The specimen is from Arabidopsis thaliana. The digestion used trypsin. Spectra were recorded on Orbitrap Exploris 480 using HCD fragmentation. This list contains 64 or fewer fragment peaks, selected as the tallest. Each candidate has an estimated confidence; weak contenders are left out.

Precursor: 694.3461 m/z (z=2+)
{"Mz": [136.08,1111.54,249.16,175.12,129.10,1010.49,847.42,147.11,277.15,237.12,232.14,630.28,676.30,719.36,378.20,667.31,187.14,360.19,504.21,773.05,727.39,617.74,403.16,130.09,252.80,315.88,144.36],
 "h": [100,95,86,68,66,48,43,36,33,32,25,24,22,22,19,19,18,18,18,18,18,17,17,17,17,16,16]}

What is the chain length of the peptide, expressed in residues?
Residue count: 11.

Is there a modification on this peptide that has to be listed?
None.

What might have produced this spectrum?
YLTYQETDAKR (confidence 99%)

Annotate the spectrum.
136.08 (Imm-Y), 175.12 (y1), 249.16 (a2), 277.15 (b2), 360.19 (y6++), 378.20 (b3), 719.36 (y6), 847.42 (y7), 1010.49 (y8), 1111.54 (y9)